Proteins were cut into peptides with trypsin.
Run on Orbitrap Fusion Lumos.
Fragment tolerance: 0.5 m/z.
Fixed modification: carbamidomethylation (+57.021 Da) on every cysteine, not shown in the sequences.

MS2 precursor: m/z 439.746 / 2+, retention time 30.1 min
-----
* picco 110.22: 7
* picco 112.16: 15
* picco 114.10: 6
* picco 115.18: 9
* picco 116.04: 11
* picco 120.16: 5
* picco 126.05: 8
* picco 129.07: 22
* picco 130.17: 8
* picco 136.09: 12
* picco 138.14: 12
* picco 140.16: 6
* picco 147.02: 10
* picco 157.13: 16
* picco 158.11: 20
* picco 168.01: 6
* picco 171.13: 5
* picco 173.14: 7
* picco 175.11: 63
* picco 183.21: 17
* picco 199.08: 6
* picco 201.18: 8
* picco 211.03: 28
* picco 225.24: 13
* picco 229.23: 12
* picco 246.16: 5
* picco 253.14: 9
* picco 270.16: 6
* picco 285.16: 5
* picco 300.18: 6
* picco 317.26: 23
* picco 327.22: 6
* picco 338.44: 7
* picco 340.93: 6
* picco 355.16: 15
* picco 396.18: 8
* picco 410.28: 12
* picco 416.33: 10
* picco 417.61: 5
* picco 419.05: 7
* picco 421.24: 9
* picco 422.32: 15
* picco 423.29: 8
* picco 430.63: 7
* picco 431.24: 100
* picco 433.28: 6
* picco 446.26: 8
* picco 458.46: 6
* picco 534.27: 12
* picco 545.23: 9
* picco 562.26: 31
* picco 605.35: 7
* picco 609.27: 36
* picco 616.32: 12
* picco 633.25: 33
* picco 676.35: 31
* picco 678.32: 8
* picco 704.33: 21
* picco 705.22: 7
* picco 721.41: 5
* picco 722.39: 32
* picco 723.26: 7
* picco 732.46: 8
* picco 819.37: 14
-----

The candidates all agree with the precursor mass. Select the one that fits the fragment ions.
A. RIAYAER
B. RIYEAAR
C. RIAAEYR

Answer: B
Number of matched b and y ions: 7 for A, 11 for B and 7 for C.

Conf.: secure
Fragment matches: 175.11 (y1); 246.16 (y2); 317.26 (y3); 446.26 (y4); 609.27 (y5); 722.39 (y6); 270.16 (b2); 433.28 (b3); 562.26 (b4); 633.25 (b5); 704.33 (b6); 157.13 (y1-18); 158.11 (y1-17); 300.18 (y3-17); 253.14 (b2-17); 416.33 (b3-17); 545.23 (b4-17); 616.32 (b5-17); 129.07 (a1); 534.27 (a4); 605.35 (a5); 136.09 (Y immonium); 705.22 (b6 iso1); 723.26 (y6 iso1)